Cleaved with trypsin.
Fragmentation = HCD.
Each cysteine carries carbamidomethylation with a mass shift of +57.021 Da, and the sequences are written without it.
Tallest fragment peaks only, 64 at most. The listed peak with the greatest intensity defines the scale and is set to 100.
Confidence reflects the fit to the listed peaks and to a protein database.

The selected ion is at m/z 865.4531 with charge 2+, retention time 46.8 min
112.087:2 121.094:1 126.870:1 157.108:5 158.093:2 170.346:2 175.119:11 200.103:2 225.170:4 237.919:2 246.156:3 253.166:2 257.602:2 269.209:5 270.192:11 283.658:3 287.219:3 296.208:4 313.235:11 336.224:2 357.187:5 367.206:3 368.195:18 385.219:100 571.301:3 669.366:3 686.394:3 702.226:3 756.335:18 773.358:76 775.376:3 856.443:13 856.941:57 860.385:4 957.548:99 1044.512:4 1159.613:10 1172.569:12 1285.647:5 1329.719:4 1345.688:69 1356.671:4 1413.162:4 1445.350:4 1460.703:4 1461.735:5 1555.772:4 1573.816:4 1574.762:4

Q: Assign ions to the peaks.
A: 175.119 [y1 +R], 246.156 [y2 +A], 686.394 [y6], 957.548 [y9 +SLA], 1159.613 [y11 +SD], 1345.688 [y12 +W], 1460.703 [y13 +D], 270.192 [b2 +RL], 385.219 [b3 +D], 571.301 [b4 +W], 773.358 [b6 +SD], 860.385 [b7 +S], 1044.512 [b9 +LA], 1172.569 [b10 +Q], 1285.647 [b11 +L], 1555.772 [b14 +AQA], 157.108 [y1-H2O], 158.093 [y1-NH3], 357.187 [y3-NH3], 669.366 [y6-NH3], 253.166 [b2-NH3], 367.206 [b3-H2O], 368.195 [b3-NH3], 756.335 [b6-NH3], 856.443 [precursor-H2O(2+)], 856.941 [precursor-NH3(2+)], 200.103 [internal AQ], 112.087 [imm R-NH3]

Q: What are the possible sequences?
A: RLDWSDSLAQLAQAR (confident, 99%)

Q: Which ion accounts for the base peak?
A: Peak at m/z 385.219, assigned b3: the first 3 residues (RLD), charge 1+.

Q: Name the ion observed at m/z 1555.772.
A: m/z 1555.772 is due to b14, that is, the first 14 residues (RLDWSDSLAQLAQA), charge 1+.

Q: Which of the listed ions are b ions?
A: b2, b3, b4, b6, b7, b9, b10, b11 and b14.

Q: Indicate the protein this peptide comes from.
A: C-type lectin domain family 18 member A (CLEC18A, A5D8T8), residues 71 to 85 (other genes whose proteins hold it: 2).